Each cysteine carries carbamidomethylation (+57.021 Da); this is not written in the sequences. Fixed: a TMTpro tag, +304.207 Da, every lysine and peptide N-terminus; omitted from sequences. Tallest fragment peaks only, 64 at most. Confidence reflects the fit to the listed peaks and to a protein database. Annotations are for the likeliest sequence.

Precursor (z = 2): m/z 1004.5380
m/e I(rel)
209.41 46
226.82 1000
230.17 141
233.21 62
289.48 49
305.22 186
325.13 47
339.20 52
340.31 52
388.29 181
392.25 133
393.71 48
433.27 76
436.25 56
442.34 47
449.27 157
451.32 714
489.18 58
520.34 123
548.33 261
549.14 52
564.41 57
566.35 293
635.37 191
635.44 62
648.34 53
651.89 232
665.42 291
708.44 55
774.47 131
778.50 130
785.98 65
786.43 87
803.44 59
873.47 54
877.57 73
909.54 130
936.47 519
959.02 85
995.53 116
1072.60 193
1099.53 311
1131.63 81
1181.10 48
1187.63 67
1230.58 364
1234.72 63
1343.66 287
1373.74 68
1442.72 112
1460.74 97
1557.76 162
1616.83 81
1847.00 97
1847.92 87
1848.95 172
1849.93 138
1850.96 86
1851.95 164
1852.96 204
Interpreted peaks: y1 +K 451.32, y2 +D 566.35, y3 +V 665.42, y4 +I 778.50, y5 +M 909.54, y6 +Y 1072.60, y7 +D 1187.63, y9 +SW 1460.74, y11 +GV 1616.83, b1 +S 392.25, b2 +G 449.27, b3 +V 548.33, b4 +S 635.37, b6 +WD 936.47, b7 +Y 1099.53, b8 +M 1230.58, b9 +I 1343.66, b10 +V 1442.72, b11 +D 1557.76, b5-H2O 803.44, a3 520.34, prec-H2O^2+ 995.53, intact tag 305.22
ID: SGVSWDYMIVDK - confident, 99%
PTMs: only the fixed ones | Molecular formula: C79[13C]14H144N16[15N]4O26S | Share of listed intensity explained: 55% | Protein: ADP-heptose synthase (rfaE, Q6MPW9) | Species: Bdellovibrio bacteriovorus
Probable second peptide in the scan: GALIDSQAAIEALK, charge 2, m/z 1004.60; its peaks: b2 433.27, y2 564.41, b5 774.47, y5 877.57, b9 1131.63, y9 1234.72

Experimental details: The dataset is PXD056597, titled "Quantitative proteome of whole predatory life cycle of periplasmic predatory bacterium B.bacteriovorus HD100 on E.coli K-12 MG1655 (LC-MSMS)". Source species: Bdellovibrio bacteriovorus HD100. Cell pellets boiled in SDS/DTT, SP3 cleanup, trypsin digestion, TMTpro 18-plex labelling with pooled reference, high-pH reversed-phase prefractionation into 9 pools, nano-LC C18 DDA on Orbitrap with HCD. Experimental condition: strain: HD100 and K-12 MG1655; material: cell pellet; genotype: wild type; medium: Ca/HEPES buffer. The enzyme used for digestion was trypsin. Mass spectrometer used: Orbitrap Fusion Lumos.